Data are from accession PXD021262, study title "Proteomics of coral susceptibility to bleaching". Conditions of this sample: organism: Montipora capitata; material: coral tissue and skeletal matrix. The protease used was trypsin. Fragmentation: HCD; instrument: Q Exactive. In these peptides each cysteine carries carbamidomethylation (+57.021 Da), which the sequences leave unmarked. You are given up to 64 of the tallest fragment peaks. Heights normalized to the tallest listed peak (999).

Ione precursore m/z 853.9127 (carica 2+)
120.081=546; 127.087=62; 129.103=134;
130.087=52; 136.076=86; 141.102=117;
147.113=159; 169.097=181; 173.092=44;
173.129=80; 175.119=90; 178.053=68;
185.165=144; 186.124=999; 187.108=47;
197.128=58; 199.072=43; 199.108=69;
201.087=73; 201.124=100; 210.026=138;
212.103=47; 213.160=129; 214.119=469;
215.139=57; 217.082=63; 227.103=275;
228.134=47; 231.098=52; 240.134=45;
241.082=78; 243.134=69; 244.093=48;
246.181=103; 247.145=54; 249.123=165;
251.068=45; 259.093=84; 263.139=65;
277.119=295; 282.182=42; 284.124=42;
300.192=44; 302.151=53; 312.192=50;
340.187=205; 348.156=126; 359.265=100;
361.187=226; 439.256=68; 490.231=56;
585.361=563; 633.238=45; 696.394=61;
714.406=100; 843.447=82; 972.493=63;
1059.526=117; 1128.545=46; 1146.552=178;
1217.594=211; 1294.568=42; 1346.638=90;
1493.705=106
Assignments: 147.11 is y1, 246.18 is y2, 359.27 is y3, 585.36 is y5, 714.41 is y6, 843.45 is y7, 972.49 is y8, 1059.53 is y9, 1146.55 is y10, 1217.59 is y11, 1346.64 is y12, 1493.71 is y13, 214.12 is b2, 361.19 is b3, 490.23 is b4, 129.10 is y1-H2O, 130.09 is y1-NH3, 696.39 is y6-H2O, 1128.55 is y10-H2O, 186.12 is a2, 173.09 is internal EA-CO, 185.17 is internal IV-CO, 199.07 is internal SE-H2O, 199.11 is internal EP-CO, 201.09 is internal EA, 213.16 is internal IV, 215.14 is internal EI-CO, 217.08 is internal SE, 227.10 is internal EP, 231.10 is internal EE-CO, 241.08 is internal EE-H2O, 243.13 is internal EI, 247.15 is internal VF, 249.12 is internal FE-CO, 259.09 is internal EE, 277.12 is internal FE, 340.19 is internal PEI, 348.16 is internal FEA, 439.26 is internal PEIV, 120.08 is imm(F)
Best candidate: NVFEASSEEEPEIVK
Chance of being right: 99%
PTMs: none | Elemental formula: C74H115N17O29 | Calculated mass: 1705.8047 Da | Precursor error: +3.6 ppm | Matched intensity: 80% | Bonds covered: 12 of 14 | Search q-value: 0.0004 | Stretches of unproven order: N1-V2, P11-E12